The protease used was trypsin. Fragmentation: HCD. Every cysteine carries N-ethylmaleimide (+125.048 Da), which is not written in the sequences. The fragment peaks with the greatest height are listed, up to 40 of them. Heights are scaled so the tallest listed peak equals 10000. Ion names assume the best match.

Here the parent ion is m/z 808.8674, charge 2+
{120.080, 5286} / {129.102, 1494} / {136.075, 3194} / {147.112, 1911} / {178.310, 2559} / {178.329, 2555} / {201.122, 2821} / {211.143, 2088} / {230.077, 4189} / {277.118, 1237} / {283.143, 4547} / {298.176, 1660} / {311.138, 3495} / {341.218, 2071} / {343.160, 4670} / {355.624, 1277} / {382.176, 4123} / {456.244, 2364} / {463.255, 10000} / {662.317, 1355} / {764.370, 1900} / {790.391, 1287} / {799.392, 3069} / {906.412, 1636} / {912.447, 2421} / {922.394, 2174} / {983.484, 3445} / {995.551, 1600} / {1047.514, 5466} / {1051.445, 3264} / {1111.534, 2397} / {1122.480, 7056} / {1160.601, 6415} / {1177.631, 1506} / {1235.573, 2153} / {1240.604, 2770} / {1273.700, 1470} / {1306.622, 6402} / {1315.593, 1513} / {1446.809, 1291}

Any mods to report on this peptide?
No, none to report.

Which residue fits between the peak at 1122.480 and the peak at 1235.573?
That is a gap of 113.093, so it matches leucine or isoleucine (L/I) (residue mass 113.084).

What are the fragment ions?
147.112 -> y1, 662.317 -> y5, 922.394 -> y7, 1051.445 -> y8, 1122.480 -> y9, 1235.573 -> y10, 1306.622 -> y11, 311.138 -> b2, 382.176 -> b3, 129.102 -> y1-H2O, 201.122 -> y2-NH3, 283.143 -> a2, 120.080 -> imm(F), 136.075 -> imm(Y)

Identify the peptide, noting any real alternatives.
YFALAEEMWEEAK
Match probability: 99%
Other contenders: n/a